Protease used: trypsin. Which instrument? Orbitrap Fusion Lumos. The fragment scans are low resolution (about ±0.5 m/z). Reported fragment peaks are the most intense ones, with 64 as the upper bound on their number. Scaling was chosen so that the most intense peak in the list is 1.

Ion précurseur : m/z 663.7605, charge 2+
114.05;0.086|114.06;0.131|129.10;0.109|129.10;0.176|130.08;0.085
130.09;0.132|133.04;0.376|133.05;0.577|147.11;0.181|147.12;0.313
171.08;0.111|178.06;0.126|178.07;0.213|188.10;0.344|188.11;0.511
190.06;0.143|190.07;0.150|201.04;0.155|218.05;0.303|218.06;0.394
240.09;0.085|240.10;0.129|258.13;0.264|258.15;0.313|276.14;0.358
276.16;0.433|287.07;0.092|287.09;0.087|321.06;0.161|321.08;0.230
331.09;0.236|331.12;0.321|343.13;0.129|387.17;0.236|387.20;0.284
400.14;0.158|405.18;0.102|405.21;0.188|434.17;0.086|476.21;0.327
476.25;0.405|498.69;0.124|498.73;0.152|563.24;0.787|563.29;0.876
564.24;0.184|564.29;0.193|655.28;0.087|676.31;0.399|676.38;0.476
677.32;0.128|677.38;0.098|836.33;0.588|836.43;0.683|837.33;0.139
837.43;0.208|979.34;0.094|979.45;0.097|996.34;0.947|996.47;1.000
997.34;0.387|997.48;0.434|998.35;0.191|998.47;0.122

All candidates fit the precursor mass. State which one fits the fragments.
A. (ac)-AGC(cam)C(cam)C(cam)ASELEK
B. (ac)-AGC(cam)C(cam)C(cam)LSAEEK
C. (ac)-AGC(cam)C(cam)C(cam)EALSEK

B
Count of matched b and y ions: 9 for A, 12 for B and 10 for C.

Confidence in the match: 99%
Fragment annotation:
114.06 → b1
129.10 → y1-H2O
147.12 → y1
171.08 → b2
258.13 → y2-H2O
276.16 → y2
331.12 → b3
387.20 → y3-H2O
405.21 → y3
476.25 → y4
498.73 → y8 2+
563.29 → y5
564.24 → y5 13C
676.38 → y6
677.32 → y6 13C
836.43 → y7
837.33 → y7 13C
996.47 → y8
997.34 → y8 13C